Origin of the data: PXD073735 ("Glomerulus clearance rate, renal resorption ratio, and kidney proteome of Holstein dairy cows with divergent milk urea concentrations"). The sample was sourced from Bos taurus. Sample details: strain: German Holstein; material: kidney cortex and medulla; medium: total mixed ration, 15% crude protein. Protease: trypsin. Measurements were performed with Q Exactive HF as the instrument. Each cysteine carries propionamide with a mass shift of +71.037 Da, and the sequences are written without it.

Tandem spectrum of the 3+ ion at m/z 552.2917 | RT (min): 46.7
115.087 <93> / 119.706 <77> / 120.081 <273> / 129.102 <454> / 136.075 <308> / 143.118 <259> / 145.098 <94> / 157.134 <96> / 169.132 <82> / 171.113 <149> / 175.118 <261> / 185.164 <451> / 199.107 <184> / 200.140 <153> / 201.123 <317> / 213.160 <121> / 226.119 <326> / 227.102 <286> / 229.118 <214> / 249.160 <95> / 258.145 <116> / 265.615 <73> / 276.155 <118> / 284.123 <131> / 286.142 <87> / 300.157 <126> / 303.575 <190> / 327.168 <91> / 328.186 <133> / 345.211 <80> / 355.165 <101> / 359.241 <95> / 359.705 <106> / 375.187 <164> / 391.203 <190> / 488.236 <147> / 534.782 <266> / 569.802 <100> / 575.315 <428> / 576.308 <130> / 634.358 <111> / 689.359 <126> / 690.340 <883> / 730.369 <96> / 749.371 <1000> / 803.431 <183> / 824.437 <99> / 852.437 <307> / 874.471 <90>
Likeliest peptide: GVLHQVM(+15.99)ALDSEALR
Confidence: secure, 99%
Chemical formula: C70H119N21O23S; Calculated monoisotopic mass: 1653.8508 Da; Error: +1.5 ppm; Explained intensity: 32%; Bonds covered: 7 of 14; Protein match: DnaJ homolog subfamily C member 11 (DNAJC11, Q2NL21); Species: Bos taurus; Residues the ladder does not order: G1-V6, S11-E12, A13-L14
Fragment assignments:
115.087 <93> "n/a" / 119.706 <77> "n/a" / 120.081 <273> "n/a" / 129.102 <454> "a2" / 136.075 <308> "n/a" / 143.118 <259> "n/a" / 145.098 <94> "n/a" / 157.134 <96> "n/a" / 169.132 <82> "n/a" / 171.113 <149> "n/a" / 175.118 <261> "y1" / 185.164 <451> "n/a" / 199.107 <184> "n/a" / 200.140 <153> "n/a" / 201.123 <317> "n/a" / 213.160 <121> "n/a" / 226.119 <326> "n/a" / 227.102 <286> "n/a" / 229.118 <214> "n/a" / 249.160 <95> "n/a" / 258.145 <116> "n/a" / 265.615 <73> "n/a" / 276.155 <118> "n/a" / 284.123 <131> "n/a" / 286.142 <87> "n/a" / 300.157 <126> "int ALD" / 303.575 <190> "n/a" / 327.168 <91> "n/a" / 328.186 <133> "n/a" / 345.211 <80> "n/a" / 355.165 <101> "n/a" / 359.241 <95> "y3" / 359.705 <106> "n/a" / 375.187 <164> "n/a" / 391.203 <190> "b7^2" / 488.236 <147> "n/a" / 534.782 <266> "n/a" / 569.802 <100> "n/a" / 575.315 <428> "y5" / 576.308 <130> "n/a" / 634.358 <111> "b6" / 689.359 <126> "n/a" / 690.340 <883> "y6" / 730.369 <96> "n/a" / 749.371 <1000> "n/a" / 803.431 <183> "y7" / 824.437 <99> "a8" / 852.437 <307> "b8" / 874.471 <90> "y8"